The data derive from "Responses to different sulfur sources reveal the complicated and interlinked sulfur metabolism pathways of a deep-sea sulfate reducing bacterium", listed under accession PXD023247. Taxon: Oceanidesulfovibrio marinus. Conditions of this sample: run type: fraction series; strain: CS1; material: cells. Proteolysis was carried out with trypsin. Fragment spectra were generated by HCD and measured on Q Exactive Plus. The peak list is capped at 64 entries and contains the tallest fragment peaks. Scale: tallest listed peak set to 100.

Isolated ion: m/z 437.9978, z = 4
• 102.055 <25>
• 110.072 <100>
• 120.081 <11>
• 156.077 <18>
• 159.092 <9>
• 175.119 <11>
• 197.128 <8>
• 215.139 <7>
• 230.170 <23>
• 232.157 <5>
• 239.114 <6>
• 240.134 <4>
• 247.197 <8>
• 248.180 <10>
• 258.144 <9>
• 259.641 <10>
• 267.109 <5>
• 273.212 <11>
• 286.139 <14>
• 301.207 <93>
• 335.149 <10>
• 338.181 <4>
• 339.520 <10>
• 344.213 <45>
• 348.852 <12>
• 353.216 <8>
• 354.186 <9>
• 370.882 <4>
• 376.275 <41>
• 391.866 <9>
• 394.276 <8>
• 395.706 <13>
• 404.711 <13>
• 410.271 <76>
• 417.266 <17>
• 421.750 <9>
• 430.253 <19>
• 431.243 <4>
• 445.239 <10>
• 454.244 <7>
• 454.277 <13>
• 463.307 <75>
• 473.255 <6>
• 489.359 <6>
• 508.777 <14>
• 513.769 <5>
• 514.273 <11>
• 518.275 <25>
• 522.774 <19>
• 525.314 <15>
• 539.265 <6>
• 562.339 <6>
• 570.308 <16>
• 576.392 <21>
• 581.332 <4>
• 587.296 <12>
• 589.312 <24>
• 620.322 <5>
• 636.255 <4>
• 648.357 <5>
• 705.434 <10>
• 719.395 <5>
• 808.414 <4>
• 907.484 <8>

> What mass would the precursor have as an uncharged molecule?
Using (m/z − 1.00728) × 4, the mass is 1747.962 Da.

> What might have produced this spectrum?
[TMT6plex]-NPEHTVHELSK[TMT6plex], probability 0.99

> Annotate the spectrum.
{"102.055": "E immonium", "110.072": "H immonium", "230.170": "tag ion", "232.157": "y(2)++", "239.114": "int(HT)", "267.109": "int(EH)", "338.181": "int(HTV)", "344.213": "b(1)", "348.852": "b(7)+++", "354.186": "b(4)++", "376.275": "y(1)", "391.866": "b(8)+++", "395.706": "b(5)-H2O++", "404.711": "b(5)++", "421.750": "y(5)++", "445.239": "b(6)-H2O++", "454.244": "b(6)++", "463.307": "y(2)", "513.769": "b(7)-H2O++", "522.774": "b(7)++", "570.308": "b(3)", "576.392": "y(3)", "581.332": "y(8)-H2O++", "587.296": "b(8)++", "705.434": "y(4)", "808.414": "b(5)", "907.484": "b(6)"}

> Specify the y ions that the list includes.
y1, y2, y3, y4 and y5.

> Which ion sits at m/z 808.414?
The signal at m/z 808.414 is annotated b(5): the first 5 residues (NPEHT), charge 1+.

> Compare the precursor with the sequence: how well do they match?
-0.1 ppm, based on a calculated m/z of 437.9978.